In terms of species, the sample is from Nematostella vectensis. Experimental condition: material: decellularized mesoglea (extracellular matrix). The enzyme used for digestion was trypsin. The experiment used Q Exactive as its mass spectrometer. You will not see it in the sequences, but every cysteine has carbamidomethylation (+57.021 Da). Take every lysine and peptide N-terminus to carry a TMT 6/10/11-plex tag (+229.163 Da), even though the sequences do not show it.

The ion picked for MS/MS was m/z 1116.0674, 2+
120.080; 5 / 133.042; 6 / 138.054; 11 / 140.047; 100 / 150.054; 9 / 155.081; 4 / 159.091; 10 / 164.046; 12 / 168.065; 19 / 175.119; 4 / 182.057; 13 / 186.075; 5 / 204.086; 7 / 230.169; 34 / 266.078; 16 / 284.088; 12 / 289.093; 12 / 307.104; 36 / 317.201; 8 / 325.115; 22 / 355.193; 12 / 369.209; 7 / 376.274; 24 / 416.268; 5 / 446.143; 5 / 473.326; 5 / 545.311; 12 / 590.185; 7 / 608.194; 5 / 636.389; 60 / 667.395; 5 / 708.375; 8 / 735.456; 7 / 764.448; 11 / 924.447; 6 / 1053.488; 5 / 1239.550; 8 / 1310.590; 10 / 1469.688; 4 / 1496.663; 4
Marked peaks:
| m/z | ion |
|---|---|
| 376.274 | y1 +K |
| 636.389 | y3 +PY |
| 735.456 | y4 +V |
| 317.201 | b1 +S |
| 416.268 | b2 +V |
| 545.311 | b3 +E |
| 708.375 | b4 +Y |
| 924.447 | b6 +SE |
| 1053.488 | b7 +E |
| 1239.550 | b9 +GE |
| 1310.590 | b10 +A |
| 1496.663 | b11 +W |
| 159.091 | Imm-W |
| 230.169 | intact tag |
Match: SVEYSEEGEAWVPYK
Posterior probability: 99%
Chemical formula: C97[13C]8H153N19[15N]2O32
Precursor mass error: +0.1 ppm
Matched intensity: 36%
Bonds covered: 11 of 14
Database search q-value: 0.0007
Source protein: F5/8 type C domain-containing protein (NEMVEDRAFT_v1g243632, A7S8T3)
Position in protein: 454-468
Taxon: Nematostella vectensis
Measured neutral mass: 2230.120 Da
Residues the ladder does not order: S5-E6, G8-E9, P13-Y14